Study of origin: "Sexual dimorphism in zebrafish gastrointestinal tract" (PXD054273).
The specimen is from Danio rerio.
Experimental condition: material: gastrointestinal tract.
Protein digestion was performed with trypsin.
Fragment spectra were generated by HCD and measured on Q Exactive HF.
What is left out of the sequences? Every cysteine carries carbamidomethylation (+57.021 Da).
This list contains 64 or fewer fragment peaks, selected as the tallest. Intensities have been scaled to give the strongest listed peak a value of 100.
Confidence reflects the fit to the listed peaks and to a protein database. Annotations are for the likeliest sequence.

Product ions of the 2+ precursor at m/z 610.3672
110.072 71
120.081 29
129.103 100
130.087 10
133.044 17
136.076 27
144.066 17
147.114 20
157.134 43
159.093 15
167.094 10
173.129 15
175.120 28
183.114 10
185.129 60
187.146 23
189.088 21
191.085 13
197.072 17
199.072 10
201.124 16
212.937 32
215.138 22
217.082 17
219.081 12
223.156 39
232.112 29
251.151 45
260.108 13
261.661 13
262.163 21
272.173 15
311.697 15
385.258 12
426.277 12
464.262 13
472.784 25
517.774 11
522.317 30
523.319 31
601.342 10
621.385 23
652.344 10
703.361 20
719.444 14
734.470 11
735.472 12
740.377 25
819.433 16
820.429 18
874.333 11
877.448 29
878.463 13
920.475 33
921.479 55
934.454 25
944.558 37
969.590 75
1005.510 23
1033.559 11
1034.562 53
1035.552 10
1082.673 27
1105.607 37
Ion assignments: 175.12: y1; 969.59: y10; 1082.67: y11; 251.15: b2; 464.26: b5; 523.32: b11^2; 223.16: a2; 110.07: immonium H
Call: HLGGVLAVANIR (strong)
Modified residues: none; Precursor error: +0.1 ppm; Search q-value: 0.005; Species: Danio rerio; Observed mass: 1218.720 Da; Order not fixed by the main ion series: G3-V5, L6-I11